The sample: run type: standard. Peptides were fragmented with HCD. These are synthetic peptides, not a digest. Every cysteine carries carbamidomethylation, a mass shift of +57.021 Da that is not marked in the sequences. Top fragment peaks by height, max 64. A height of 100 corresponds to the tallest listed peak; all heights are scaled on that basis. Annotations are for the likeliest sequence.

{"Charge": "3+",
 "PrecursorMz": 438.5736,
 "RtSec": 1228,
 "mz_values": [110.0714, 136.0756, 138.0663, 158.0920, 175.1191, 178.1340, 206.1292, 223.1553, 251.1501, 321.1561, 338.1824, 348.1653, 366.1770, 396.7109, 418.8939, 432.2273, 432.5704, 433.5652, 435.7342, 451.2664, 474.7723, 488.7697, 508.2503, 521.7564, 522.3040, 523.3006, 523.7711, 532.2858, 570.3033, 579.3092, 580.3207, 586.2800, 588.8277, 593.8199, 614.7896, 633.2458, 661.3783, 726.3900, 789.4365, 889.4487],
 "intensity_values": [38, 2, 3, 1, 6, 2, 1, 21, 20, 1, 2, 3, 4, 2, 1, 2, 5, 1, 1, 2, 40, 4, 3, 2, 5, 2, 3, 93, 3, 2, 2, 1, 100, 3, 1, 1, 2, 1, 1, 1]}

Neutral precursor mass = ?
The neutral mass is 1312.699 Da, from (m/z − 1.00728) × 3.

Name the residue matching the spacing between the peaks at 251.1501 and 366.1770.
The residue matching the gap of 115.0269 is aspartate (D), residue mass 115.0269.

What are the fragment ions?
175.1191  y1 +R
338.1824  y2 +Y
451.2664  y3 +L
522.3040  y4 +A
474.7723  y8++
532.2858  y9++ +D
588.8277  y10++ +L
251.1501  b2 +HL
366.1770  b3 +D
508.2503  b5 +AA
396.7109  b7++ +QR
432.2273  b8++ +A
488.7697  b9++ +L
570.3033  b10++ +Y
158.0920  y1-NH3
321.1561  y2-NH3
661.3783  y5-NH3
789.4365  y6-NH3
523.7711  y9-NH3++
580.3207  y10-NH3++
348.1653  b3-H2O
223.1553  a2
432.5704  precursor-H2O+++
110.0714  imm. H
136.0756  imm. Y

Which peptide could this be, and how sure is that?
{"HLDAAQRALYR": 0.99}